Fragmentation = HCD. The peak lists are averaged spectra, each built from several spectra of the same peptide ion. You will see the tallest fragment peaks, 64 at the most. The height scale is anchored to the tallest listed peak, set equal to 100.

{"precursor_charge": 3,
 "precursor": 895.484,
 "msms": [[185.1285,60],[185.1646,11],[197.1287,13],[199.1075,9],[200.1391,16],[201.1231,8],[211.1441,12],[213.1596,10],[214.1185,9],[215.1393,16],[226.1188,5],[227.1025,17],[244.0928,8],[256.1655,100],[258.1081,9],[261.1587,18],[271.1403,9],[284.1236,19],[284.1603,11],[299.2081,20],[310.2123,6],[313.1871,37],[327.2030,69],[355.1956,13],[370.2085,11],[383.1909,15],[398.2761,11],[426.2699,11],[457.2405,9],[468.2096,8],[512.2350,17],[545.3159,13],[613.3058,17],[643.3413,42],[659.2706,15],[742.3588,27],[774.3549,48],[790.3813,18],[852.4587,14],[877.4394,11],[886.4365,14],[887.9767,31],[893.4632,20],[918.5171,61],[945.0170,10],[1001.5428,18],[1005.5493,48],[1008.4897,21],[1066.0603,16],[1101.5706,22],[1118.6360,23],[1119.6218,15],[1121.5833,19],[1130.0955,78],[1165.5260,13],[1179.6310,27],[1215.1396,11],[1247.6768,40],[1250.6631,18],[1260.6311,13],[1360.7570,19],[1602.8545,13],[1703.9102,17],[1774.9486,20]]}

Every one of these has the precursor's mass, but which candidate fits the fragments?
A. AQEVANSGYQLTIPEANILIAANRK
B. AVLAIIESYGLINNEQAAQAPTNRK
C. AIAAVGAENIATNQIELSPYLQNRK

C, sequence AIAAVGAENIATNQIELSPYLQNRK. Per candidate, the matched b and y ions number 1 for A, 0 for B and 22 for C.

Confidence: firm
Peak identities: 185.1285: b2 | 201.1231: int. LS | 244.0928: int. EN | 256.1655: b3 | 258.1081: int. GAE | 299.2081: a4 | 327.2030: b4 | 398.2761: a5 | 426.2699: b5 | 457.2405: int. TNQI | 545.3159: y4 | 852.4587: y14 2+ | 887.9767: y15 2+ | 918.5171: y7 | 1001.5428: y17 2+ | 1005.5493: y8 | 1066.0603: y18 2+ | 1101.5706: y19 2+ | 1118.6360: y9 | 1119.6218: y9 isotope | 1121.5833: y20-NH3 2+ | 1130.0955: y20 2+ | 1179.6310: y21 2+ | 1215.1396: y22 2+ | 1247.6768: y10 | 1250.6631: y23 2+ | 1360.7570: y11 | 1602.8545: y13 | 1703.9102: y14 | 1774.9486: y15